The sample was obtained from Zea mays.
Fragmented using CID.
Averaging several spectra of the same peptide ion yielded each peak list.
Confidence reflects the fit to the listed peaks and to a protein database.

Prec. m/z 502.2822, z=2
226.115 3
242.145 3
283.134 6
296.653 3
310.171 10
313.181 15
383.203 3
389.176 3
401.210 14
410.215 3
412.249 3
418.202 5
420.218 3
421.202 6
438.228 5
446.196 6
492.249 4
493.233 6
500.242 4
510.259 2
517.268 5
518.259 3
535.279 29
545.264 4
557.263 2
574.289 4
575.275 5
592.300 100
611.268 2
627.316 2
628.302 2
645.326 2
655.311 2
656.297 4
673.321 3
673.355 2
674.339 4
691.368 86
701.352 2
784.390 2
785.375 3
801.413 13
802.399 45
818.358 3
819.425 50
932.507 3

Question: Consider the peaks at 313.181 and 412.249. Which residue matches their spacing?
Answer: Observed 99.068, residue mass 99.068, matched to valine (V).

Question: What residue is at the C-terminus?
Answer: K = lysine.

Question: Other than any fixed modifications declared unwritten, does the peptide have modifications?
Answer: None to report.

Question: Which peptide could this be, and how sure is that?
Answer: {"ALQVGPQYK": "99%"}

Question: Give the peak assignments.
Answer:
- 226.115: int PQ
- 242.145: int LQ
- 283.134: int GPQ
- 296.653: y5^2
- 310.171: y2
- 313.181: b3
- 389.176: int PQY
- 410.215: y7^2
- 412.249: b4
- 420.218: y3-H2O
- 421.202: y3-NH3
- 438.228: y3
- 446.196: int GPQY
- 517.268: y4-H2O
- 518.259: y4-NH3
- 535.279: y4
- 575.275: y5-NH3
- 592.300: y5
- 674.339: y6-NH3
- 691.368: y6
- 802.399: y7-NH3
- 819.425: y7
- 932.507: y8

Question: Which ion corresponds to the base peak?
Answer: m/z 592.300 is assigned as y5, that is, the last 5 residues (GPQYK), charge 1+.

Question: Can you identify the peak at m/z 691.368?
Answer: The peak at m/z 691.368 is y6: the last 6 residues (VGPQYK), charge 1+.

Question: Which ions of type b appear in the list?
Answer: b3 and b4.

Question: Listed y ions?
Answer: y2, y3, y4, y5, y6, y7 and y8.